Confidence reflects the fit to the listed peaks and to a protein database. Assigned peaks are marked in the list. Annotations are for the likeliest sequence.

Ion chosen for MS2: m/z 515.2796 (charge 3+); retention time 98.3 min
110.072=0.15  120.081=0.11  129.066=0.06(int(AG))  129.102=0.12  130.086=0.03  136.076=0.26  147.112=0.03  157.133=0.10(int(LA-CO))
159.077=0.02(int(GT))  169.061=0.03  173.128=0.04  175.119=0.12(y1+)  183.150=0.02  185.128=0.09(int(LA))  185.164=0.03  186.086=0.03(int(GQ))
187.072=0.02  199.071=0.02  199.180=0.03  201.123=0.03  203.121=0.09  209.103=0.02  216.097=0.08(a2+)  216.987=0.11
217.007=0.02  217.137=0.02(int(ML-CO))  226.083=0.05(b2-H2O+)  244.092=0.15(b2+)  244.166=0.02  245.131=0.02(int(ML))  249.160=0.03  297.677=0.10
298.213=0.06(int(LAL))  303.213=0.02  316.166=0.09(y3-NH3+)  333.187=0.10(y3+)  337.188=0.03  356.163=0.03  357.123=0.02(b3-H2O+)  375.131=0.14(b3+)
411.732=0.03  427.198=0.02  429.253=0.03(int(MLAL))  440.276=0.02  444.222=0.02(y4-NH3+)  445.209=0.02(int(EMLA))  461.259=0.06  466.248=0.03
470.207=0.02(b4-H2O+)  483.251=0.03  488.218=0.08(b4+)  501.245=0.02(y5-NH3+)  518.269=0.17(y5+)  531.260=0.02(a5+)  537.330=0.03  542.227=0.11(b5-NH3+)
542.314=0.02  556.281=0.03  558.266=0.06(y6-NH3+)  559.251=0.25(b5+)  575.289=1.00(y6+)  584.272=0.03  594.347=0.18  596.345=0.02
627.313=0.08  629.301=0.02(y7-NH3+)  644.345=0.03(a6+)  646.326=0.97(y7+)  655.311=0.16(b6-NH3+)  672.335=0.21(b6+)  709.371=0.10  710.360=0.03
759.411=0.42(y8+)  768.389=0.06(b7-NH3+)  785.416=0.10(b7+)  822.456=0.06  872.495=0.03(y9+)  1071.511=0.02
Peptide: NEMLALILAGGQGTR, firm, 99%
Mods: none
Formula: C65H114N20O21S
Mass error: -1.2 ppm
Bond coverage: 11 of 14
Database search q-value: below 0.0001
Order not fixed by the main ion series: N1-E2, G11-Q12, G13-T14

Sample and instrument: Species: Streptococcus mutans serotype C. Conditions of this sample: material: cytoplasmic membrane; medium: Terleckyj defined medium; genotype: srtA deletion. Proteolytic enzyme: trypsin. The mass spectrometer used for acquisition was Q Exactive HF.